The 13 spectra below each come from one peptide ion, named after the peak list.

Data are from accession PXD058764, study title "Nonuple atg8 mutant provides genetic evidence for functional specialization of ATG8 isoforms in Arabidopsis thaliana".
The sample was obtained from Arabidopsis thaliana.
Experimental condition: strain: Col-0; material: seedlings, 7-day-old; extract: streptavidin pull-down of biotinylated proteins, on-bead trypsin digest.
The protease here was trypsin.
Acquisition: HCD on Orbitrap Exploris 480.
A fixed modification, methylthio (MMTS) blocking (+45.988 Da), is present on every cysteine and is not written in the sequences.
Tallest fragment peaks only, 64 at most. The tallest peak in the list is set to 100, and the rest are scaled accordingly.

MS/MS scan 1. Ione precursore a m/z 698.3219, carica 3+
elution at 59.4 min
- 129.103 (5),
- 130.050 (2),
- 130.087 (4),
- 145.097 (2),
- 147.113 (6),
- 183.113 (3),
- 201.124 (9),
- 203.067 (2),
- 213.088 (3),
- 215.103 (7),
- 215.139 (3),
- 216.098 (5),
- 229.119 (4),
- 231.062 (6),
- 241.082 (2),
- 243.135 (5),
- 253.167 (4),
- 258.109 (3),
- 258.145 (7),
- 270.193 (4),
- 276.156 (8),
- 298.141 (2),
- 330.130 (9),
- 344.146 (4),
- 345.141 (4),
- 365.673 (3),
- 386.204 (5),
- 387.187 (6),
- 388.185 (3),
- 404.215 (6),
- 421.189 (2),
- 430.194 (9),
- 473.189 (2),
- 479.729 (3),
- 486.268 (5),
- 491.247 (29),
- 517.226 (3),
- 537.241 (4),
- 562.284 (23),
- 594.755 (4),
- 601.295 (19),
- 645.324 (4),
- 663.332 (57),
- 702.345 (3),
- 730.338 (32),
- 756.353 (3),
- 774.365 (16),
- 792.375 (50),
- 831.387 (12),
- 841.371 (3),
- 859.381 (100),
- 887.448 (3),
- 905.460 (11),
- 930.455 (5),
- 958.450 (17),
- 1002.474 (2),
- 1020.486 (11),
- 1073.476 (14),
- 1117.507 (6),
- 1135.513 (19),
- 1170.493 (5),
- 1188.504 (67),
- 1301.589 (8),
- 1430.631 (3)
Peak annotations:
y1-H2O	129.103
y1-NH3	130.087
y1	147.113
int. EV-CO	201.124
int. DD-CO	203.067
int. VD	215.103
int. LE-CO	215.139
int. SQ	216.098
int. EV	229.119
int. DD	231.062
int. LE	243.135
b2-NH3	253.167
int. QE	258.109
y2-H2O	258.145
b2	270.193
y2	276.156
int. VDD	330.130
int. EVD	344.146
int. SQE	345.141
b6++	365.673
y3-H2O	386.204
y3-NH3	387.187
int. TASQ	388.185
y3	404.215
b7-H2O++	421.189
b7++	430.194
int. DEEV	473.189
b8++	479.729
b4	486.268
y4	491.247
b9++	537.241
y5	562.284
b10++	594.755
b5	601.295
y6-H2O	645.324
y6	663.332
a6	702.345
b6	730.338
y7-H2O	774.365
y7	792.375
a7	831.387
b7-H2O	841.371
b7	859.381
y8-H2O	887.448
y8	905.460
a8	930.455
b8	958.450
y9-H2O	1002.474
y9	1020.486
b9	1073.476
y10-H2O	1117.507
y10	1135.513
b10-H2O	1170.493
b10	1188.504
b11	1301.589
b12	1430.631
Peptide call: IRTDDEEVDDLETASQEK (secure, 99%)
Neutral mass: 2091.944 Da

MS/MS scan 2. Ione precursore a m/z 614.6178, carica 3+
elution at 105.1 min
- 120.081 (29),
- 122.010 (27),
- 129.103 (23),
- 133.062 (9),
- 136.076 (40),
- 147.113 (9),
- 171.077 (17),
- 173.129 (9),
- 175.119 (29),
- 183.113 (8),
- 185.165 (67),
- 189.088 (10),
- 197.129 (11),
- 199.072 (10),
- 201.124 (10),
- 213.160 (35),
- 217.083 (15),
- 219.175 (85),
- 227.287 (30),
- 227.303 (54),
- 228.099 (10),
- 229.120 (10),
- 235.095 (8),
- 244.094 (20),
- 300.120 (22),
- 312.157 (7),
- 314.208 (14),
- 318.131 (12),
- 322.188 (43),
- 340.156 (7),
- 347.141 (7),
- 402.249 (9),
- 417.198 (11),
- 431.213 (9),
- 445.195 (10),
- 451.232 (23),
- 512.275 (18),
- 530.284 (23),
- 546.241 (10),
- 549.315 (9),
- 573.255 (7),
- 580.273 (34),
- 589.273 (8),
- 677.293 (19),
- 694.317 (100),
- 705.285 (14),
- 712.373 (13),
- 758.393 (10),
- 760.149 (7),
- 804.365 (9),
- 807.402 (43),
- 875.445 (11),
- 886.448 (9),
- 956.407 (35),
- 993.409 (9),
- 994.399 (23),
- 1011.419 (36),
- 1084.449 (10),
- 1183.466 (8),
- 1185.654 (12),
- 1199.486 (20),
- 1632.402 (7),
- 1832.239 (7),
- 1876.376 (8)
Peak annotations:
immonium F	120.081
int. TS-H2O	171.077
int. VT-CO	173.129
y1	175.119
int. VT-H2O	183.113
a2	185.165
int. TS	189.088
int. SE-H2O	199.072
int. VT	201.124
b2	213.160
int. SE	217.083
int. ID	229.120
int. DQ	244.094
int. TSE-H2O	300.120
b3	314.208
int. TSE	318.131
y2	322.188
int. VTSE	417.198
int. TSEI	431.213
int. SEID	445.195
y3	451.232
b5-H2O	512.275
b5	530.284
y4	580.273
y5-NH3	677.293
y5	694.317
b7	758.393
y6	807.402
b8	886.448
y7	956.407
y8	1084.449
y9	1199.486
Peptide call: IVTSEIDQCLNEEFR (secure, 99%)
Source protein: Uridine/cytidine kinase UKL1, chloroplastic (UKL2, Q9LK34)
Protein's organism: Arabidopsis thaliana
Neutral mass: 1840.832 Da

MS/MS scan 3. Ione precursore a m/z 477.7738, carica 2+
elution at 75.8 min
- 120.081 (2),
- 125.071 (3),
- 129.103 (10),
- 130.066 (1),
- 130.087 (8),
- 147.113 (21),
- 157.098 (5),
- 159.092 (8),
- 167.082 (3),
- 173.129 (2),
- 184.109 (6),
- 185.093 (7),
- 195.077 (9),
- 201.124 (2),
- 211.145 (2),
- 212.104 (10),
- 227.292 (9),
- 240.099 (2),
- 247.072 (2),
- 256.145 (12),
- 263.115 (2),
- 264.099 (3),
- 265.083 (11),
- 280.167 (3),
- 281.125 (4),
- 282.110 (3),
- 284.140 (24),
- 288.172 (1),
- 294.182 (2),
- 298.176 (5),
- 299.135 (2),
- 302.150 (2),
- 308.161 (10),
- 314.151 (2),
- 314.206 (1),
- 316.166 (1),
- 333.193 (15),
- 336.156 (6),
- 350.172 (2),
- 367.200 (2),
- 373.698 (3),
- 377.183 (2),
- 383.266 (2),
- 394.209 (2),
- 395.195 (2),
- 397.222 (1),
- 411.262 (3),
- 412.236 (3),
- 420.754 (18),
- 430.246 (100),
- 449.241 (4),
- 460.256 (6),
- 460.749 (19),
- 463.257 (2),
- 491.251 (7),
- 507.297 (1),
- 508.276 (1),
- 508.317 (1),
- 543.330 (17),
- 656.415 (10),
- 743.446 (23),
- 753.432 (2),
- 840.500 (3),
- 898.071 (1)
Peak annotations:
y1-H2O	129.103
y1-NH3	130.087
y1	147.113
int. PS-CO	157.098
immonium W	159.092
int. PS-H2O	167.082
int. SL-CO	173.129
a2	184.109
int. PS	185.093
b2-NH3	195.077
int. SL	201.124
int. LP	211.145
b2	212.104
int. PW-CO	256.145
int. PSL-H2O	280.167
b3-H2O	281.125
b3-NH3	282.110
int. PW	284.140
int. PSL	298.176
b3	299.135
int. SLL	314.206
y2-NH3	316.166
y2	333.193
b4-H2O	394.209
b4-NH3	395.195
int. LPW	397.222
int. PSLL	411.262
y7-NH3++	412.236
y7++	420.754
y3	430.246
b5-H2O	507.297
b5-NH3	508.276
int. PSLLP	508.317
y4	543.330
y5	656.415
y6	743.446
y7	840.500
Peptide call: NPSLLPWK (secure, 99%)
Neutral mass: 953.533 Da

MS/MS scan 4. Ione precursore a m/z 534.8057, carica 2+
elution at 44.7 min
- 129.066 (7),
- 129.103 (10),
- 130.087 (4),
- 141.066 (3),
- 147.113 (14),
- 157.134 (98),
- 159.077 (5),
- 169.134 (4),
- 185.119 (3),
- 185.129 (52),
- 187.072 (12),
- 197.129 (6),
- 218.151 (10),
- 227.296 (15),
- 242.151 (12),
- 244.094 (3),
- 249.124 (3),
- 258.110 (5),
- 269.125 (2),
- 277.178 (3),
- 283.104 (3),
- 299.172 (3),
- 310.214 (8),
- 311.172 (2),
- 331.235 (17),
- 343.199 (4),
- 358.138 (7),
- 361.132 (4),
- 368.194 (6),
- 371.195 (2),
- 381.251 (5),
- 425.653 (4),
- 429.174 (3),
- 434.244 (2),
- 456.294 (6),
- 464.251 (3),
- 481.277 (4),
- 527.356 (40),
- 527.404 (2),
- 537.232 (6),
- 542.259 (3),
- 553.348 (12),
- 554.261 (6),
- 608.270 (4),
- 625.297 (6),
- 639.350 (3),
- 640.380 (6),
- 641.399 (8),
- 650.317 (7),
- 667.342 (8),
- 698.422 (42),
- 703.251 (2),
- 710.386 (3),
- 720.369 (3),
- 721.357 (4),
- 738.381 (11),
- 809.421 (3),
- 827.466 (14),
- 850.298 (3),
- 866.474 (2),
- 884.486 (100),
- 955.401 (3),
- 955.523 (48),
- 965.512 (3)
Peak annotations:
int. AG	129.066
y1-H2O	129.103
y1-NH3	130.087
y1	147.113
a2	157.134
int. GE-CO	159.077
int. PV-CO	169.134
b2	185.129
int. GE	187.072
int. PV	197.129
y2	218.151
b3	242.151
int. GEG	244.094
int. AGE	258.110
int. GNP	269.125
int. PVL	310.214
int. NPV	311.172
y3	331.235
a4	343.199
int. GEGN	358.138
int. GNPV	368.194
b4	371.195
int. PVLA	381.251
y5	527.356
b6	542.259
y6	641.399
y7	698.422
a8	710.386
b8-H2O	720.369
b8-NH3	721.357
b8	738.381
y8	827.466
y9-H2O	866.474
y9	884.486
y10	955.523
Peptide call: LAGEGNPVLAK (secure, 99%)
Neutral mass: 1067.597 Da

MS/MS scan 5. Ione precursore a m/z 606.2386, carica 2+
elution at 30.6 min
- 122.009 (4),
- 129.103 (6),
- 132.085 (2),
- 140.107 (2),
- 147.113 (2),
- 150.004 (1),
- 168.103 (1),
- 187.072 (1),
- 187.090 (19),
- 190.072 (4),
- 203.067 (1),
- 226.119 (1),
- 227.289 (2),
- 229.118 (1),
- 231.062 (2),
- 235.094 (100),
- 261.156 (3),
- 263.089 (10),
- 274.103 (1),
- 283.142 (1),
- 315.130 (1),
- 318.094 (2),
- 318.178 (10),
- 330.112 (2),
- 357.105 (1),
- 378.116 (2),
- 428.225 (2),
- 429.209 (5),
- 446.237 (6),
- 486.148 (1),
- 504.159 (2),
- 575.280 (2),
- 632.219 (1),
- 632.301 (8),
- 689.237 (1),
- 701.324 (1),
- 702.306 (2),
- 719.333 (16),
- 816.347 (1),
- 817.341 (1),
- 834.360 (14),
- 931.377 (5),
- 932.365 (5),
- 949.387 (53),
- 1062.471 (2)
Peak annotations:
a1	122.009
y1-H2O	129.103
y1	147.113
int. GE	187.072
int. DS	203.067
int. ID	229.118
int. DD	231.062
a2	235.094
y2	261.156
b2	263.089
int. SGE	274.103
int. GEQ	315.130
int. DDS	318.094
y3	318.178
b3	378.116
y4-H2O	428.225
y4-NH3	429.209
y4	446.237
y5	575.280
y6	632.301
y7-H2O	701.324
y7-NH3	702.306
y7	719.333
y8-H2O	816.347
y8-NH3	817.341
y8	834.360
y9-H2O	931.377
y9-NH3	932.365
y9	949.387
y10	1062.471
Peptide call: CIDDSGEQGNK (secure, 99%)
Neutral mass: 1210.463 Da

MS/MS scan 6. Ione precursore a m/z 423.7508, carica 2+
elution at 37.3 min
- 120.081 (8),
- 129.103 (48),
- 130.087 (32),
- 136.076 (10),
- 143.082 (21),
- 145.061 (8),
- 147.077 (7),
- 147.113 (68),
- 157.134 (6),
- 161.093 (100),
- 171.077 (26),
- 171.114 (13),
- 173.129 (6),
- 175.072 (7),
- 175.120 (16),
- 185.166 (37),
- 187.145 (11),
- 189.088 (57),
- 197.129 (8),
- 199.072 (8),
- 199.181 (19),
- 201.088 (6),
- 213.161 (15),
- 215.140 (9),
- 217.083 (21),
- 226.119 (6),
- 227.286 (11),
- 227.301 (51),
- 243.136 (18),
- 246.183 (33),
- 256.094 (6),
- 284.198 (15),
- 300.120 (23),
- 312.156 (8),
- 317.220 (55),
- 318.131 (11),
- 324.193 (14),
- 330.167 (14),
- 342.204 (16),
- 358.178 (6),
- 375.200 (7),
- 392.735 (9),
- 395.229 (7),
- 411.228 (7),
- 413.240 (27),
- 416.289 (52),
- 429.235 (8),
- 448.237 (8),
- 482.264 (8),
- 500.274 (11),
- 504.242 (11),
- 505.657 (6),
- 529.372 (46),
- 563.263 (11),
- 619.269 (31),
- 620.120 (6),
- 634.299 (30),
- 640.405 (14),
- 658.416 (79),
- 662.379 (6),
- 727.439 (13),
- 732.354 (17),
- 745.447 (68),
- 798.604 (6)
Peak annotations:
y1-H2O	129.103
y1-NH3	130.087
y1	147.113
a2	161.093
b2-H2O	171.077
int. VA	171.114
int. IV-CO	185.166
b2	189.088
int. SE-H2O	199.072
int. IV	213.161
int. EI-CO	215.140
int. SE	217.083
int. EI	243.136
y2	246.183
int. IVA	284.198
b3-H2O	300.120
int. SEI-H2O	312.156
y3	317.220
b3	318.131
int. EIV-H2O	324.193
int. SEI	330.167
int. EIV	342.204
int. EIVA	413.240
y4	416.289
int. SEIV	429.235
y5	529.372
y6-H2O	640.405
y6	658.416
y7-H2O	727.439
y7	745.447
Peptide call: TSEIVAVK (secure, 99%)
Neutral mass: 845.487 Da

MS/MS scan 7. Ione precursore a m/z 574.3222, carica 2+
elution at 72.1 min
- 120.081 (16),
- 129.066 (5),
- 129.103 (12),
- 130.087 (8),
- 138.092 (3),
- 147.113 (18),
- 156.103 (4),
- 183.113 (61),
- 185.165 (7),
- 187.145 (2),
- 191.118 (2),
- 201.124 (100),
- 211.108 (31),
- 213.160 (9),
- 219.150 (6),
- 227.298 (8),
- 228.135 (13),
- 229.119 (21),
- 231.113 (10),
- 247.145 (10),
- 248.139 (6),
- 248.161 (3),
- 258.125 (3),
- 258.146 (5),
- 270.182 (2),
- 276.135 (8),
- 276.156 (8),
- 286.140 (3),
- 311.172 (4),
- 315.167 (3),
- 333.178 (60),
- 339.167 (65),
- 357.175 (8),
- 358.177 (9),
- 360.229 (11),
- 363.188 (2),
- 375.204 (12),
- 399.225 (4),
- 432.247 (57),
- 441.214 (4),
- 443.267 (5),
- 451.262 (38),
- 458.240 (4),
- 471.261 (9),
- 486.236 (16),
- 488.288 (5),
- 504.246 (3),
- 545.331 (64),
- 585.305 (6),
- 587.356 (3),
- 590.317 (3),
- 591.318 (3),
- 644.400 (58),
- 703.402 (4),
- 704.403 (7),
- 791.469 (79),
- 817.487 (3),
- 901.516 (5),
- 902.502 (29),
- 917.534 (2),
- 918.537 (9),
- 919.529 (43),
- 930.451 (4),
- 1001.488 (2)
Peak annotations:
immonium F	120.081
y1-H2O	129.103
y1-NH3	130.087
y1	147.113
int. VI-CO	185.165
a2	201.124
b2-H2O	211.108
int. VI	213.160
int. FV-CO	219.150
int. VQ	228.135
b2	229.119
int. FV	247.145
int. QF-CO	248.139
y2-H2O	258.146
int. IVG	270.182
int. QF	276.135
y2	276.156
int. VGE	286.140
y3-H2O	315.167
y3	333.178
b3-H2O	339.167
b3	357.175
int. FVI	360.229
int. VQF	375.204
int. IVGE	399.225
y4	432.247
y8-H2O++	451.262
b4-H2O	486.236
int. QFVI	488.288
b4	504.246
y5	545.331
b5-H2O	585.305
y6	644.400
y7	791.469
y8-H2O	901.516
y8-NH3	902.502
y8	919.529
Peptide call: EVQFVIVGEK (secure, 99%)
Neutral mass: 1146.630 Da

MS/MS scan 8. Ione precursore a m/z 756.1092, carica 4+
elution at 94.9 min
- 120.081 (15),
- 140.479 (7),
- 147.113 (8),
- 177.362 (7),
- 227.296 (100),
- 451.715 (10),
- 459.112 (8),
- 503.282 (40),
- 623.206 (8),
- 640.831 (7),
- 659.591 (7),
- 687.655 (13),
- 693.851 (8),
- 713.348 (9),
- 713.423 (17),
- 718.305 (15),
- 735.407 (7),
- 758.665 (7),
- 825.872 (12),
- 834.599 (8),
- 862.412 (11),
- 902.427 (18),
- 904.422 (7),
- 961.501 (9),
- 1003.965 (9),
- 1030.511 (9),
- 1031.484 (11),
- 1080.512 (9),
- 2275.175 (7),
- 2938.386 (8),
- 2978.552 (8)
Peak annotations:
y1	147.113
b9++	451.715
y5	503.282
b19+++	687.655
y7	713.423
b7	718.305
y15++	825.872
y8	862.412
b9	902.427
y9	961.501
y18++	1003.965
b20++	1080.512
Peptide call: KGCTPGQLALAWVHHQGDDVCPIPGTTK (probable, 90%)
Neutral mass: 3020.408 Da

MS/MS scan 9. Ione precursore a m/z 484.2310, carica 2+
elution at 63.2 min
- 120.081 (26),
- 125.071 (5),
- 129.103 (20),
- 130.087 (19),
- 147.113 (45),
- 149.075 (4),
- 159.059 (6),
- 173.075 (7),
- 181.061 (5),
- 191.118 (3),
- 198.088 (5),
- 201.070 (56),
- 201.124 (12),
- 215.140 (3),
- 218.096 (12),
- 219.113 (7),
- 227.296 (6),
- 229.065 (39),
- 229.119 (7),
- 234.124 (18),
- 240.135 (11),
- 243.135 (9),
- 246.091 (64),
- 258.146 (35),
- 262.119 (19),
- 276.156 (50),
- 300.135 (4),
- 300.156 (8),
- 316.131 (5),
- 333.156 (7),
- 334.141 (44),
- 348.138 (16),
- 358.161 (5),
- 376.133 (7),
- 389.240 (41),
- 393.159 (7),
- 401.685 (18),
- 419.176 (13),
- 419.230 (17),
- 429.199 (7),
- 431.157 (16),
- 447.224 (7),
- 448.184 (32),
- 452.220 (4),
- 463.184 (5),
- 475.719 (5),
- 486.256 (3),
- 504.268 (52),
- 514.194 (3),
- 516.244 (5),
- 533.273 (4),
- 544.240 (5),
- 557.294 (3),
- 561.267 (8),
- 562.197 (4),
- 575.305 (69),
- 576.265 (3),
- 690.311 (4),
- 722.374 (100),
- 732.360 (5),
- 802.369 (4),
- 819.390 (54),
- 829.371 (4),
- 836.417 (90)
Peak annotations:
immonium F	120.081
y1-H2O	129.103
y1-NH3	130.087
y1	147.113
int. FA-CO	191.118
int. DI-CO	201.124
int. IE-CO	215.140
a2	218.096
int. FA	219.113
b2-NH3	229.065
int. DI	229.119
int. NF-CO	234.124
int. IE	243.135
b2	246.091
y2-H2O	258.146
int. NF	262.119
y2	276.156
int. ADI	300.156
int. NFA	333.156
int. FAD	334.141
int. DIE	358.161
b3-NH3	376.133
y3	389.240
b3	393.159
int. ADIE	429.199
int. FADI	447.224
int. NFAD	448.184
prec-NH3++	475.719
y4-H2O	486.256
y4	504.268
y5-H2O	557.294
b5-NH3	562.197
y5	575.305
y6	722.374
y7-NH3	819.390
y7	836.417
Peptide call: MNFADIEK (secure, 99%)
Neutral mass: 966.447 Da

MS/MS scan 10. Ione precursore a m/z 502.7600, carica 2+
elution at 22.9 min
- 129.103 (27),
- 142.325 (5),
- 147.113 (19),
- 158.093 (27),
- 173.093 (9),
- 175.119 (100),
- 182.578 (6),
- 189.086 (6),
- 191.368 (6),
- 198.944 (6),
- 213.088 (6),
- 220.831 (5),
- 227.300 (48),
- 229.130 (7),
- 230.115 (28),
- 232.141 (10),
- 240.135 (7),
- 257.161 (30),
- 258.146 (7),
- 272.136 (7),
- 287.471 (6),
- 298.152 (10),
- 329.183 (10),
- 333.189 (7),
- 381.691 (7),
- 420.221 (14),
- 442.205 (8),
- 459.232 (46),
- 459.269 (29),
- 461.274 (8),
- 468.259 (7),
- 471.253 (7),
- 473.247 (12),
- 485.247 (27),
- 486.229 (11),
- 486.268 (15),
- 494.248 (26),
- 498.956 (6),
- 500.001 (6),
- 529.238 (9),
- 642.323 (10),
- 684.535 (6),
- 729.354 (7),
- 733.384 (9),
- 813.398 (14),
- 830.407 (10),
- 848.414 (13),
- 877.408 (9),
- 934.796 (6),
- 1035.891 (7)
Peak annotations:
y1-NH3	158.093
y1	175.119
b2	272.136
prec-NH3++	494.248
b5	529.238
b6	642.323
b7	729.354
y7	733.384
b8	830.407
y8	848.414
Peptide call: RDGAELSTR (secure, 99%)
Neutral mass: 1003.505 Da

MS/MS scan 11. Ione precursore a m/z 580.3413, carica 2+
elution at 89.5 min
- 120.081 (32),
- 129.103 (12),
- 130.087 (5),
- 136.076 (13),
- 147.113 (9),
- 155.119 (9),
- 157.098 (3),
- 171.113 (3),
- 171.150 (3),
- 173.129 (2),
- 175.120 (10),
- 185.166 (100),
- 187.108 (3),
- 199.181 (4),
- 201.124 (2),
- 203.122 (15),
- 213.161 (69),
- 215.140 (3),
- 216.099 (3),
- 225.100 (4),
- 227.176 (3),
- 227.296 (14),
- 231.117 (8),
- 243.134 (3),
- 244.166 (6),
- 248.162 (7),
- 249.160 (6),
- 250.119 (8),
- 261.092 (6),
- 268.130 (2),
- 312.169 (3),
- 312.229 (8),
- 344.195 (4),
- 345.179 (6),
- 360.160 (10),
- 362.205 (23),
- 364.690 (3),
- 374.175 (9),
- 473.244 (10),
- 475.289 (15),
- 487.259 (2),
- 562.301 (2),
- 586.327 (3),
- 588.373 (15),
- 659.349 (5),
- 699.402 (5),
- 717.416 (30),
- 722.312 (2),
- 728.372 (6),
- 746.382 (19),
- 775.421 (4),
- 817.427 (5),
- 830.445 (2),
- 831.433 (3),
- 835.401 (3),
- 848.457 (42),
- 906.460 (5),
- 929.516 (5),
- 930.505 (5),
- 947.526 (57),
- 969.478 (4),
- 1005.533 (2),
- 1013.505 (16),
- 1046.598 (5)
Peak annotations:
y1-H2O	129.103
y1-NH3	130.087
y1	147.113
a2	185.166
int. LL-CO	199.181
int. VM-CO	203.122
b2	213.161
int. EL-CO	215.140
int. NT	216.099
int. LL	227.176
int. VM	231.117
int. EL	243.134
y2	248.162
int. ME	261.092
b3	312.229
y3-H2O	344.195
y3-NH3	345.179
int. VME	360.160
y3	362.205
int. MEL	374.175
int. VMEL	473.244
y4	475.289
int. MELL	487.259
y5	588.373
y6-H2O	699.402
y6	717.416
y7-H2O	830.445
y7-NH3	831.433
y7	848.457
y8-H2O	929.516
y8-NH3	930.505
y8	947.526
y9	1046.598
Peptide call: LVVMELLNTK (secure, 99%)
Neutral mass: 1158.668 Da

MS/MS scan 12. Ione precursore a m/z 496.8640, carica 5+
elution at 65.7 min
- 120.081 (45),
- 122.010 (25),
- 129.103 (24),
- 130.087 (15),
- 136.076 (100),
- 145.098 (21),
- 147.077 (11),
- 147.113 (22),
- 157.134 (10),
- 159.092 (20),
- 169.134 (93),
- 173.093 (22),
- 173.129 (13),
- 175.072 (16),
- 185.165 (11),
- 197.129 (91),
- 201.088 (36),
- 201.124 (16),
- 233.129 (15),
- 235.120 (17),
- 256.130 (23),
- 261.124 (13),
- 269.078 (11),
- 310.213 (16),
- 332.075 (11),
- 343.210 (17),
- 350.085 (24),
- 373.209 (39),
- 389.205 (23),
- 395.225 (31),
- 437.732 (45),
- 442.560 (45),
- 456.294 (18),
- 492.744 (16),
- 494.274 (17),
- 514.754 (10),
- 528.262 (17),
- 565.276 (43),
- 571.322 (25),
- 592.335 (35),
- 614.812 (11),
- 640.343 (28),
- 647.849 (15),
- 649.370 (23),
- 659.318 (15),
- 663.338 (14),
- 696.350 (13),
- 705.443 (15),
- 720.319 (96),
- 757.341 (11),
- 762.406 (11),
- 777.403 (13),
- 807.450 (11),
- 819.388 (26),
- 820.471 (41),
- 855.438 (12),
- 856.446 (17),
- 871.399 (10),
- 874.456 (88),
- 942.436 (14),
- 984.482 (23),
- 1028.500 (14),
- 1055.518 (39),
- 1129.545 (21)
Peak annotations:
y1-H2O	129.103
y1-NH3	130.087
immonium Y	136.076
y1	147.113
a2	173.129
b2	201.124
int. PVI	310.213
y7++	389.205
y11+++	395.225
y8++	437.732
b9++	492.744
y9++	494.274
b10++	528.262
y11++	592.335
y6	640.343
y12-H2O++	647.849
b6	659.318
y7	777.403
b8	855.438
y8-H2O	856.446
y8	874.456
b9	984.482
b10	1055.518
Peptide call: LSGYHTPVEAIEPVIPHHELGGK (secure, 99%)
Neutral mass: 2479.284 Da

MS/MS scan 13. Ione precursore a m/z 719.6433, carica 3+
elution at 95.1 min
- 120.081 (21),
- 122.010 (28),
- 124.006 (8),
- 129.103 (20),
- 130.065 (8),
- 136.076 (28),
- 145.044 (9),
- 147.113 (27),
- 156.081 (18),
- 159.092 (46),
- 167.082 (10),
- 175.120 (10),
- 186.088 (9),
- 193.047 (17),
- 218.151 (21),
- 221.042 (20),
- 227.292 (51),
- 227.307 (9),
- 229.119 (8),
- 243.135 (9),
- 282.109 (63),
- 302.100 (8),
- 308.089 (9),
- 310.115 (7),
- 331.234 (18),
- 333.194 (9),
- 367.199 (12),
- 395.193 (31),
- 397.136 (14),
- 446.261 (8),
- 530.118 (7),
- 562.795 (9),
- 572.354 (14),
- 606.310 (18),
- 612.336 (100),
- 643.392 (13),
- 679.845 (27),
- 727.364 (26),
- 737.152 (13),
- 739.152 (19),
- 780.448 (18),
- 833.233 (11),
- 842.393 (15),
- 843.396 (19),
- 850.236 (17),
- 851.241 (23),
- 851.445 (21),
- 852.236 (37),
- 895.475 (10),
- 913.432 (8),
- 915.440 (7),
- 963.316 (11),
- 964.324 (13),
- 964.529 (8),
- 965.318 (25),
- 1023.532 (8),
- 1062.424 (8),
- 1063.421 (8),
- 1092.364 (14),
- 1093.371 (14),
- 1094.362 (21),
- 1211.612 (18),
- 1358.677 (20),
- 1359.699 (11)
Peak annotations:
immonium F	120.081
immonium W	159.092
y1	175.120
a2	308.089
y11++	562.795
y6	572.354
y12++	606.310
y7	643.392
y13++	679.845
y8	780.448
y9	895.475
y10	1023.532
y12	1211.612
y13	1358.677
Peptide call: WCSCNIFSTQDHAAAAIAR (secure, 99%)
Neutral mass: 2155.908 Da